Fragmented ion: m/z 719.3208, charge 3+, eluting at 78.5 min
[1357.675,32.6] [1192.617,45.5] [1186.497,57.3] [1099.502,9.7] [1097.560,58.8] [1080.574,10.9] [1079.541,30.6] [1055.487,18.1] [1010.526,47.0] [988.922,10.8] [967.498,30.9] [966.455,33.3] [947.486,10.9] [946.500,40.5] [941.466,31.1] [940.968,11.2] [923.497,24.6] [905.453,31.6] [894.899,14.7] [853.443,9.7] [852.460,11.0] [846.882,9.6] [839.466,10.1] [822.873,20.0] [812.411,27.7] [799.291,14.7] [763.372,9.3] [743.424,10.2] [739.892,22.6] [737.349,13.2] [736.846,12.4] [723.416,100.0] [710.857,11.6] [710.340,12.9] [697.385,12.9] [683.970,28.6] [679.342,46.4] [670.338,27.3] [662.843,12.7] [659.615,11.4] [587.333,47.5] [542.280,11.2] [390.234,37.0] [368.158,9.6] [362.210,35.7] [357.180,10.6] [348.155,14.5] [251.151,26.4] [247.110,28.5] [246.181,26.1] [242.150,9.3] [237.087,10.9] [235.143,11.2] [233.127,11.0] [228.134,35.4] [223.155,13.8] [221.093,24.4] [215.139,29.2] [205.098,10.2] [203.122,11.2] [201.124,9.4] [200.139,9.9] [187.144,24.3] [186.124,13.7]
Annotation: y7 = 723.416, y11 = 1097.560, y10 = 1010.526, y13++ = 679.342, y4 = 390.234, y7++ = 362.210, y13 = 1357.675, y11-H2O = 1079.541, y13-H2O++ = 670.338, y2 = 246.181, y9 = 923.497, b2 = 221.093, y16++ = 822.873, y18++ = 894.899, b8 = 799.291, int PYS = 348.155, y14++ M+1 = 737.349, y14++ = 736.846, y8 = 852.460, b3 = 368.158
Possible sequences:
#1 YGFGSGDDPYSSAEPHVSGVK (99%)
Modified residues: none
Formula: C95H134N24O34
Error: -4.1 ppm
Share of listed intensity explained: 41%
Protein match: Transcription intermediary factor 1-beta (TRIM28, Q13263)
Organism: Homo sapiens
Observed mass: 2154.941 Da
Order not shown by the fragments: Y1-G2, G4-S5, G6-D7, P9-Y10, P15-V17, S18-G19, V20-K21

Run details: Organism(s): Homo sapiens. The sample: run type: fraction series; material: cell lysate tryptic digest; method: 2D SCX-RP UHPLC-MS/MS, long gradients; fraction: SCX 50 mM salt step. The fragments were produced by HCD.